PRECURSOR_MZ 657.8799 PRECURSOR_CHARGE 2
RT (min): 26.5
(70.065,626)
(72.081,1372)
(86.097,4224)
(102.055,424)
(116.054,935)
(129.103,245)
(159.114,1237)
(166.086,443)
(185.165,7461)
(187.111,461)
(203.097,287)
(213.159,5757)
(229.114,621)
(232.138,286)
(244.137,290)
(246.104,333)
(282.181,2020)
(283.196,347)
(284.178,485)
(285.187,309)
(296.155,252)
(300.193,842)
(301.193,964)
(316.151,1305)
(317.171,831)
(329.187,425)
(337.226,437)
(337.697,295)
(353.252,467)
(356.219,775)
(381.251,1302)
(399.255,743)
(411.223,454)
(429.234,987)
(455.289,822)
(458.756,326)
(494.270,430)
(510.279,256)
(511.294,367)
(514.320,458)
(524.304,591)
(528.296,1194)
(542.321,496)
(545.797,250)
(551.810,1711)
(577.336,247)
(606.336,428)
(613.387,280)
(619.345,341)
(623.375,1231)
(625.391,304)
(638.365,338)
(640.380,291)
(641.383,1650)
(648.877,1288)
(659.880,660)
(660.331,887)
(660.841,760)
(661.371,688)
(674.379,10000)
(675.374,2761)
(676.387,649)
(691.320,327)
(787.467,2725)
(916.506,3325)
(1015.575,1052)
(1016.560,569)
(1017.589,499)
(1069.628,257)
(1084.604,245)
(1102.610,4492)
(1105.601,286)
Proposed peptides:
- LVSVELPTTISR [0.99]
Calculated monoisotopic mass: 1313.7555 Da
Mass error: -7.8 ppm
Share of listed intensity explained: 71%
Bond coverage: 6 of 11
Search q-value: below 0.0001
Protein: Elongation factor P (efp, Q88LS0)
Protein positions: 122-133
Observed mass: 1313.745 Da
Matched peaks:
m/z 674.379: y6
m/z 185.165: a2
m/z 213.159: b2
m/z 1102.610: y10
m/z 86.097: imm L/I
m/z 916.506: y8
m/z 787.467: y7
m/z 282.181: b3-H2O
m/z 551.810: y10++
m/z 641.383: b6
m/z 72.081: imm V
m/z 316.151: internal-SVE
m/z 381.251: b4-H2O
m/z 648.877: precursor-H2O++
m/z 623.375: b6-H2O
m/z 528.296: b5
m/z 1015.575: y9
m/z 429.234: internal-SVEL
m/z 300.193: b3
m/z 399.255: b4
m/z 70.065: imm P
m/z 329.187: y6-NH3++
m/z 102.055: imm E
m/z 458.756: y8++
m/z 337.697: y6++
m/z 244.137: y2-H2O
m/z 613.387: a6
m/z 577.336: y5
m/z 1084.604: y10-H2O

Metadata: The sample comes from Pseudomonas putida KT2440. Cell pellet proteins extracted, quantified by BioRad DC assay, reduced, alkylated, trypsin digested; 20 ug peptides analysed on Agilent 1290 UHPLC coupled to 6550 iFunnel Q-TOF. The protein sample was treated with trypsin for digestion. Note that the instrument was 6550 iFunnel Q-TOF LC/MS.